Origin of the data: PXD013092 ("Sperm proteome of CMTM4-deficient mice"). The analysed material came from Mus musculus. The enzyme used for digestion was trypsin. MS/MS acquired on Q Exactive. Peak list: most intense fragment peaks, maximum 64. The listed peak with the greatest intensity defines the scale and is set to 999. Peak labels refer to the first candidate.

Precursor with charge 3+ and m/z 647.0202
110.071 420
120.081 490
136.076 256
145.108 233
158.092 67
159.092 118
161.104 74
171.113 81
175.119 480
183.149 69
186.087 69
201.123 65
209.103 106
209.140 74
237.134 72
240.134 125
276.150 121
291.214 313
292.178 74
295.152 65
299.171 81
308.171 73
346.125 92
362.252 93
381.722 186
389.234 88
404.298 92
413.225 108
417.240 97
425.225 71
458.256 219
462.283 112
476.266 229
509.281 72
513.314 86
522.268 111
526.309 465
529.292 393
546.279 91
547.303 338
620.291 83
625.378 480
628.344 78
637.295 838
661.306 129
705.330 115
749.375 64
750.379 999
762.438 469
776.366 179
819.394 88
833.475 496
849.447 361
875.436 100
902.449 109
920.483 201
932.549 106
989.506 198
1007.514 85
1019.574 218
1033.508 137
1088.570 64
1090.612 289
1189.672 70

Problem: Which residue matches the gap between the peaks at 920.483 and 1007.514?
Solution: The two peaks differ by 87.031; this matches serine (S), residue mass 87.032.

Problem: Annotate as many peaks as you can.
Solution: y1 +R 175.119; y3 +TH 413.225; y4 +L 526.309; y5 +V 625.378; y6 +H 762.438; y6²⁺ 381.722; y7 +A 833.475; y7²⁺ 417.240; y8 +V 932.549; y9 +S 1019.574; y10 +A 1090.612; y11 +V 1189.672; b1 +(itraq4)-F 292.178; b3 +TE 522.268; b4 +D 637.295; b5 +L 750.379; b6 +V 849.447; b7 +A 920.483; b8 +S 1007.514; y1-NH3 158.092; y2-NH3 295.152; y4-NH3 509.281; b8-H2O 989.506; b9-H2O 1088.570; internal VA 171.113; internal AH 209.103; internal HV-CO 209.140; internal HV 237.134; internal VAH 308.171; internal TED 346.125; imm. H 110.071; imm. F 120.081; whole tag 145.108

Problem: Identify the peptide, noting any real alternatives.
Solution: (itraq4)-FTEDLVASVAHVLTHR 0.99

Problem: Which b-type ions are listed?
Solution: b1, b3, b4, b5, b6, b7 and b8.

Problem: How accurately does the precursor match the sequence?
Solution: From the calculated m/z, 647.0221, an error of -2.9 ppm follows.